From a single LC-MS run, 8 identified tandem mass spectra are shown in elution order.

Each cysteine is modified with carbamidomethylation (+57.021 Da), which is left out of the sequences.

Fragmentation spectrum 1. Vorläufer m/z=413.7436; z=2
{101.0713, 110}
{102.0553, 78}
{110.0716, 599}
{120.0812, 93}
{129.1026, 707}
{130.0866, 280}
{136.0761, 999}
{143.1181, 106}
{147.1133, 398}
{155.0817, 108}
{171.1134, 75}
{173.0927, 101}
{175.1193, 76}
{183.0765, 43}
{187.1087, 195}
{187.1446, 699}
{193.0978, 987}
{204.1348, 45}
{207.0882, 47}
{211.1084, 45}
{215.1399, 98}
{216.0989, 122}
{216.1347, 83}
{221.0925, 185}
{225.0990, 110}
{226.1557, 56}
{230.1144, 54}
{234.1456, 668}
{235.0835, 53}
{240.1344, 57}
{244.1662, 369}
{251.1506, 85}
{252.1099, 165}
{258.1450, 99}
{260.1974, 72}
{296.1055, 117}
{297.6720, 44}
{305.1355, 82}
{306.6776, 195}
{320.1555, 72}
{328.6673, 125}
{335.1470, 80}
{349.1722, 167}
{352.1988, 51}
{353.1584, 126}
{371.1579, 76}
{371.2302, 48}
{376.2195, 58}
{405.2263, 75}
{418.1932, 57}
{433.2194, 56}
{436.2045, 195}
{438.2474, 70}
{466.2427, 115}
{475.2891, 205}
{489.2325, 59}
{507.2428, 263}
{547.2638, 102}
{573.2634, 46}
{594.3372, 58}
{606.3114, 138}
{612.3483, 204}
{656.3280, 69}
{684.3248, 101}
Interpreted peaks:
ion	m/z
y1	147.1133
y2	260.1974
y4	475.2891
y5	612.3483
y5²⁺	306.6776
b2	215.1399
b3	352.1988
y1-H2O	129.1026
y1-NH3	130.0866
y3-NH3	371.2302
y5-H2O	594.3372
y5-H2O²⁺	297.6720
a2	187.1446
parent-NH3²⁺	405.2263
HSQ-H2O internal	335.1470
HSQ internal	353.1584
IHSQ internal	466.2427
Q immonium	101.0713
H immonium	110.0716
Leading candidate: TIHSQIK
Match confidence: 90%
Theoretical neutral mass: 825.4709 Da
Error: +2.2 ppm
Share of listed intensity explained: 37%
Observed mass: 825.473 Da

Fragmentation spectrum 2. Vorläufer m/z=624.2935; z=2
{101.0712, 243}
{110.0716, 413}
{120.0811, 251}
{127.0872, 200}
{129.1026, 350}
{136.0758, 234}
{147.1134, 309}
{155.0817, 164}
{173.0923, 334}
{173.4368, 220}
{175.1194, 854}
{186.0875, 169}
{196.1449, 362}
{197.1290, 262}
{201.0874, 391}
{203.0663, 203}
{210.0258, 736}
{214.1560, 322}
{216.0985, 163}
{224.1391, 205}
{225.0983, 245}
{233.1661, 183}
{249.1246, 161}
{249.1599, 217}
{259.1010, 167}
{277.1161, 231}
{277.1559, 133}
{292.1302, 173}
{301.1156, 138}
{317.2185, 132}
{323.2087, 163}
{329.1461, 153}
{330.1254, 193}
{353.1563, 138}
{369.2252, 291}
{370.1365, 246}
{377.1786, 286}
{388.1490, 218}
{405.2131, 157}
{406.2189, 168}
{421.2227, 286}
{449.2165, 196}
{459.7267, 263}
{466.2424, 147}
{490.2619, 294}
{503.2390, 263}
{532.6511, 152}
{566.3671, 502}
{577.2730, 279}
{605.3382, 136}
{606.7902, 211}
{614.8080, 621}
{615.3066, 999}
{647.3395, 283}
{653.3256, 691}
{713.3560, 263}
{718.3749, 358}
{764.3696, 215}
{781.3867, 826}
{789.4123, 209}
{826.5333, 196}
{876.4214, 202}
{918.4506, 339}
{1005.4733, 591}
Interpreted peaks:
ion	m/z
y1	147.1134
y3	317.2185
y7	647.3395
y8	718.3749
y9	789.4123
y10	918.4506
y10²⁺	459.7267
b2	201.0874
b3	330.1254
y1-H2O	129.1026
a2	173.0923
Leading candidate: AEEEAAGSADGLK
Match confidence: 99%
Theoretical neutral mass: 1246.5677 Da
Error: +3.8 ppm
Share of listed intensity explained: 17%
Observed mass: 1246.572 Da

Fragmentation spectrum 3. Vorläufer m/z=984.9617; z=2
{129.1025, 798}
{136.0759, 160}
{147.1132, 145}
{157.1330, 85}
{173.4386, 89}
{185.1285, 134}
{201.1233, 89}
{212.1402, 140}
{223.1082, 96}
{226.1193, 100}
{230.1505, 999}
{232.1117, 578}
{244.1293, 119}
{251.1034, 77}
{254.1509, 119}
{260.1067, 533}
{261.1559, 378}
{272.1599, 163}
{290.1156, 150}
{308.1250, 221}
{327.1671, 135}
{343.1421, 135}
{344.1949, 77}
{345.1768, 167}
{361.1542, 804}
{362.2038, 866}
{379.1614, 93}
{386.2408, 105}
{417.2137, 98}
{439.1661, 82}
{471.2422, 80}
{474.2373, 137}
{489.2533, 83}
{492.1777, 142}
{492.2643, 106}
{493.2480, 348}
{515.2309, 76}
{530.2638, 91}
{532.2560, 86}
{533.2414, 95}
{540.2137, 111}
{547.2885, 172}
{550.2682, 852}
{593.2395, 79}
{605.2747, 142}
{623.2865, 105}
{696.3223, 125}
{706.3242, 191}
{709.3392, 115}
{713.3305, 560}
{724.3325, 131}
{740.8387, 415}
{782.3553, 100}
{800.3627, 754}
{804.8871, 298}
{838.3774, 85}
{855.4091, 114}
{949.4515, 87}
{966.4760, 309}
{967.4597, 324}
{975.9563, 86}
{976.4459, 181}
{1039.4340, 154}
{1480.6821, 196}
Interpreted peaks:
ion	m/z
y6	709.3392
y7	838.3774
y10	1039.4340
y15	1480.6821
y15²⁺	740.8387
y16²⁺	804.8871
y17²⁺	855.4091
b2	260.1067
b3	361.1542
b4	489.2533
y5-NH3	605.2747
b3-H2O	343.1421
b4-H2O	471.2422
b7-NH3	713.3305
b8-NH3	800.3627
a2	232.1117
parent-H2O²⁺	975.9563
parent-NH3²⁺	976.4459
GSSL internal	345.1768
Leading candidate: CVTKPGSSLGGSESSCISR
Match confidence: 90%
Theoretical neutral mass: 1967.9041 Da
Error: +2.4 ppm
Share of listed intensity explained: 37%
Observed mass: 1967.909 Da

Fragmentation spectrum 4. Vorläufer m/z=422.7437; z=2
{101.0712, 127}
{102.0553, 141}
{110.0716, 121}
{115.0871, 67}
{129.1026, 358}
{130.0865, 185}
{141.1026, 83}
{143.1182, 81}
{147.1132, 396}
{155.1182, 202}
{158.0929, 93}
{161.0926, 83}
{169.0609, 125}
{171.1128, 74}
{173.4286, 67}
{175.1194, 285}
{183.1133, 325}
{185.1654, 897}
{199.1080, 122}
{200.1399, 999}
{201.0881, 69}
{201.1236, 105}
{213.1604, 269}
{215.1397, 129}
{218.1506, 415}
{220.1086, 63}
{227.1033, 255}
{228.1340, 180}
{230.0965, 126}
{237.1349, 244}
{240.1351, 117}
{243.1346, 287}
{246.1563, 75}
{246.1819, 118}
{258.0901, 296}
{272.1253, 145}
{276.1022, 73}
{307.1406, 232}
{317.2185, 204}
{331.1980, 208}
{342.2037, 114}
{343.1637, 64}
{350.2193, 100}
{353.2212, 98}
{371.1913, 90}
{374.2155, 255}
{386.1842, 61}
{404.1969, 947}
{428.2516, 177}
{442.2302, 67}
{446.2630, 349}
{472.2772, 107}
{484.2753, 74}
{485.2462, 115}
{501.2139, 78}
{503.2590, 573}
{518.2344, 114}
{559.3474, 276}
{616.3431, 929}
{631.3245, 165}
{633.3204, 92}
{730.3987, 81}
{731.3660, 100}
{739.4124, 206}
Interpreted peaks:
ion	m/z
y1	147.1132
y2	218.1506
y3	317.2185
y4	446.2630
y5	559.3474
y1-H2O	129.1026
y1-NH3	130.0865
y2-H2O	200.1399
y2-NH3	201.1236
y4-H2O	428.2516
b2-H2O	169.0609
a1	102.0553
Leading candidate: EGVIEVAK
Match confidence: 99%
Theoretical neutral mass: 843.4702 Da
Error: +3.2 ppm
Share of listed intensity explained: 27%
Observed mass: 843.473 Da

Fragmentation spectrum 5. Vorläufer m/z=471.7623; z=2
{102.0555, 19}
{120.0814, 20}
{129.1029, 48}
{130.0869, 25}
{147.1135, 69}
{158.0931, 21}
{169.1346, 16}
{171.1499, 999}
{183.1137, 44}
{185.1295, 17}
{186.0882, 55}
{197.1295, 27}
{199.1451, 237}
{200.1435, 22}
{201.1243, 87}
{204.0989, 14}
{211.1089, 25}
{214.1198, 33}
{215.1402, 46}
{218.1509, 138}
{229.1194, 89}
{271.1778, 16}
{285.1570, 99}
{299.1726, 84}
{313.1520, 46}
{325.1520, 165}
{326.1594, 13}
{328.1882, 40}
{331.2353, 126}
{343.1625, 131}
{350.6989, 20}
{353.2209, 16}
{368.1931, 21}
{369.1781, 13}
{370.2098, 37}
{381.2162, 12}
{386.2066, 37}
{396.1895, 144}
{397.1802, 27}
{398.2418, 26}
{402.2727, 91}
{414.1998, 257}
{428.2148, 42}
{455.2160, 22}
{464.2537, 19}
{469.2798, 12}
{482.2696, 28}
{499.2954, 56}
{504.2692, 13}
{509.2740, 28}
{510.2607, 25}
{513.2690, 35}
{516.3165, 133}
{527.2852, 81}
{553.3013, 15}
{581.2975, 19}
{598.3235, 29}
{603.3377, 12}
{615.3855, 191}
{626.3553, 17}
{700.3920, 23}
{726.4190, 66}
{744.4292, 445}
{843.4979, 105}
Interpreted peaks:
ion	m/z
y1	147.1135
y4	504.2692
y5	603.3377
y6	700.3920
y6²⁺	350.6989
y1-H2O	129.1029
y1-NH3	130.0869
a1	102.0555
a2	215.1402
Leading candidate: EIPVEEVK
Match confidence: 90%
Theoretical neutral mass: 941.5070 Da
Error: +3.3 ppm
Share of listed intensity explained: 6%
Observed mass: 941.510 Da

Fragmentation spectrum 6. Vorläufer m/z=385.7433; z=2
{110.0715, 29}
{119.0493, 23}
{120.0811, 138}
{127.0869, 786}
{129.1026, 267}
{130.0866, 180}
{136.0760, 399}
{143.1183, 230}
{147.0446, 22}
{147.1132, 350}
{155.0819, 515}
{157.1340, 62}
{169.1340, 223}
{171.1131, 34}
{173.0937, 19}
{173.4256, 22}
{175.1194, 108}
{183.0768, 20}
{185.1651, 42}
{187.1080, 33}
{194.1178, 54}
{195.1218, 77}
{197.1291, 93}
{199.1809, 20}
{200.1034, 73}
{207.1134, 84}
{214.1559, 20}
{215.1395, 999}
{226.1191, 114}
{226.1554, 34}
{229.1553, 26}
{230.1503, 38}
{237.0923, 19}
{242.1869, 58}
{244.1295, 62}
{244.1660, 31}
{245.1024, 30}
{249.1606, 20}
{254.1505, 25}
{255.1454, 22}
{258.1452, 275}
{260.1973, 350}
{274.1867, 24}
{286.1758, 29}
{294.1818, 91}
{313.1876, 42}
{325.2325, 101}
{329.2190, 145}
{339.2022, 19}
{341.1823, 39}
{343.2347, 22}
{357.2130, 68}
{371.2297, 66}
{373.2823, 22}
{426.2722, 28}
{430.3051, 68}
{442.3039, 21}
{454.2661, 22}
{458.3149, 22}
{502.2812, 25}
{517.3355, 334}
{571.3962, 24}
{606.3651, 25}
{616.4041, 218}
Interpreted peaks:
ion	m/z
y1	147.1132
y2	260.1973
y3	373.2823
y4	430.3051
y5	517.3355
y6	616.4041
b2	155.0819
b3	254.1505
b4	341.1823
y1-H2O	129.1026
y1-NH3	130.0866
y2-H2O	242.1869
b7-H2O	606.3651
a2	127.0869
a3	226.1554
a4	313.1876
VSG-H2O internal	226.1191
VSG internal	244.1295
SGI internal	258.1452
VSGI internal	357.2130
SGIL internal	371.2297
PVSGI internal	454.2661
Leading candidate: GPVSGILK
Match confidence: 99%
Theoretical neutral mass: 769.4698 Da
Error: +2.9 ppm
Share of listed intensity explained: 52%
Observed mass: 769.472 Da

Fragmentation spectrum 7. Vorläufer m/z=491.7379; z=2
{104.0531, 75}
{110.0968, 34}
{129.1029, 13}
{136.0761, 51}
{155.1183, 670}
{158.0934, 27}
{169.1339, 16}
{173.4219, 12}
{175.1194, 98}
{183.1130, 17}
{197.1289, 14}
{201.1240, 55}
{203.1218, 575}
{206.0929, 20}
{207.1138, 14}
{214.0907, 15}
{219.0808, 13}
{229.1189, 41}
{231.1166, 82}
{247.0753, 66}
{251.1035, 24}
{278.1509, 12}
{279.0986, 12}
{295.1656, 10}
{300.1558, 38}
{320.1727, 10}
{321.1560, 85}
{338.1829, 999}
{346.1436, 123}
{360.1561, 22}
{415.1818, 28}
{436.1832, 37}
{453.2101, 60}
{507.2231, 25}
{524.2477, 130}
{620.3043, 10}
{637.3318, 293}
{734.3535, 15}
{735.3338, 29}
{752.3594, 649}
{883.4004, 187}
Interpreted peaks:
ion	m/z
y1	175.1194
y2	338.1829
y3	453.2101
y4	524.2477
y5	637.3318
y6	752.3594
y7	883.4004
b2	231.1166
b3	346.1436
y1-NH3	158.0934
y2-H2O	320.1727
y2-NH3	321.1560
y3-NH3	436.1832
y4-NH3	507.2231
y5-NH3	620.3043
y6-H2O	734.3535
y6-NH3	735.3338
a2	203.1218
DL-CO internal	201.1240
MD-CO internal	219.0808
DL internal	229.1189
MD internal	247.0753
DY-CO internal	251.1035
DY internal	279.0986
DLA internal	300.1558
DLAD internal	415.1818
M immonium	104.0531
Y immonium	136.0761
Leading candidate: VMDLADYR
Match confidence: 99%
Theoretical neutral mass: 981.4590 Da
Error: +2.3 ppm
Share of listed intensity explained: 82%
Observed mass: 981.461 Da

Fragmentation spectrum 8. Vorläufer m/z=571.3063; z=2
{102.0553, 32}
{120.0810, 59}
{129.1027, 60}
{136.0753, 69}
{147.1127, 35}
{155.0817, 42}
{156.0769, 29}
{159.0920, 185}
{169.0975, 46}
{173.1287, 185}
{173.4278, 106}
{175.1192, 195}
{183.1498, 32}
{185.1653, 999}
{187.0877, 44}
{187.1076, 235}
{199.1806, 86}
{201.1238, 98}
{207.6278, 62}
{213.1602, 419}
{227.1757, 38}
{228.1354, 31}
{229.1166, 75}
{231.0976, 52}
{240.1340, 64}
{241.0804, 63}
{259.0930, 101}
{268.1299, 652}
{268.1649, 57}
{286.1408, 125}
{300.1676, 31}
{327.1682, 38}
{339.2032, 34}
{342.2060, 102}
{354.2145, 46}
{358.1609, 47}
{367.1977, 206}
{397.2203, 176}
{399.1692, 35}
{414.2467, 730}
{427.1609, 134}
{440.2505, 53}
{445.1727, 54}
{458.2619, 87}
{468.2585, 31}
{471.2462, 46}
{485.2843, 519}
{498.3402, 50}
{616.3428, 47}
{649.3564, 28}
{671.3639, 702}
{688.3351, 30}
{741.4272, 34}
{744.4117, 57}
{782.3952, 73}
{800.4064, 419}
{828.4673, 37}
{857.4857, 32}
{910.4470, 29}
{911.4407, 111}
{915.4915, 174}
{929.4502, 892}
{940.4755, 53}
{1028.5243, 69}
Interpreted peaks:
ion	m/z
y1	175.1192
y4	414.2467
y5	485.2843
y6	671.3639
y7	800.4064
y8	929.4502
y9	1028.5243
b2	213.1602
b3	342.2060
b4	471.2462
y3-NH3	300.1676
y4-NH3	397.2203
y5-NH3	468.2585
y7-H2O	782.3952
y8-H2O	911.4407
a2	185.1653
AP internal	169.0975
VE-CO internal	201.1238
VE internal	229.1166
EE-CO internal	231.0976
APA internal	240.1340
EE-H2O internal	241.0804
EE internal	259.0930
VEE internal	358.1609
EEW-H2O internal	427.1609
EEW internal	445.1727
E immonium	102.0553
W immonium	159.0920
Leading candidate: LVEEWAPAAR
Match confidence: 99%
Theoretical neutral mass: 1140.5928 Da
Error: +4.6 ppm
Share of listed intensity explained: 68%
Observed mass: 1140.598 Da

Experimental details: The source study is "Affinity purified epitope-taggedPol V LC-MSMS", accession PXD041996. The sample was obtained from Arabidopsis thaliana. Experimental condition: strain: T87 cell line; material: cultured cells; genotype: stably expressing 3xFLAG-10xHis-NRPE1 and GFP; extract: anti-FLAG affinity purified Pol V complex; medium: JPL3 medium. Digestion of the proteins employed trypsin. Instrument = Q Exactive; fragmentation = HCD.